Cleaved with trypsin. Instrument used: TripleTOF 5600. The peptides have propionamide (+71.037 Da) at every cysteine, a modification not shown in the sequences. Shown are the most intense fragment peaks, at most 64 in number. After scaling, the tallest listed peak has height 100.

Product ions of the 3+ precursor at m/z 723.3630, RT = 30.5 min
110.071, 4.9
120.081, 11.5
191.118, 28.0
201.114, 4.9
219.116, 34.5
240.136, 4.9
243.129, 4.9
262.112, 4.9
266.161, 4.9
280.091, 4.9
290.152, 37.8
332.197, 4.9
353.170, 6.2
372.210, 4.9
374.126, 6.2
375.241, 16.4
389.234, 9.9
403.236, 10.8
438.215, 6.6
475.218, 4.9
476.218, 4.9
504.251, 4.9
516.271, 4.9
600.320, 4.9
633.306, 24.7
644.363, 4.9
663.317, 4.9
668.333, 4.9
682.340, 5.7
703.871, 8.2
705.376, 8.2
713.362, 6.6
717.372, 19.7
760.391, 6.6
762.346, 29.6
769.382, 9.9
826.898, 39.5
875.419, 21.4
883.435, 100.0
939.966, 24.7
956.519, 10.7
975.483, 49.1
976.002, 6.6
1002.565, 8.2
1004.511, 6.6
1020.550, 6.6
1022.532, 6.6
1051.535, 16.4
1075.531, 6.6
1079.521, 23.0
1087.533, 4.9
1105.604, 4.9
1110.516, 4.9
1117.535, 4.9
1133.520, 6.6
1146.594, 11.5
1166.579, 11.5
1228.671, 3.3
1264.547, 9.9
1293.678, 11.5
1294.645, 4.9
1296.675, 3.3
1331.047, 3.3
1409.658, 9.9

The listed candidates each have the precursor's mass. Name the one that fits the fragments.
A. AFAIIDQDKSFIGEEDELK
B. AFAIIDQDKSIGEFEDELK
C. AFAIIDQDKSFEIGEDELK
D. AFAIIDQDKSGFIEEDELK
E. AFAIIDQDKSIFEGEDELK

D = AFAIIDQDKSGFIEEDELK.

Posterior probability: 99%
Peak identities: 389.23 -> y3, 633.31 -> y5, 762.35 -> y6, 875.42 -> y7, 438.22 -> y7²⁺, 1079.52 -> y9, 1166.58 -> y10, 1294.65 -> y11, 1409.66 -> y12, 769.38 -> y13²⁺, 826.90 -> y14²⁺, 883.44 -> y15²⁺, 939.97 -> y16²⁺, 975.48 -> y17²⁺, 219.12 -> b2, 290.15 -> b3, 403.24 -> b4, 1146.59 -> b11, 703.87 -> b13²⁺, 372.21 -> y3-NH3, 1004.51 -> y8-H2O, 191.12 -> a2, 717.37 -> precursor-H2O³⁺, 332.20 -> int FAI, 120.08 -> F immonium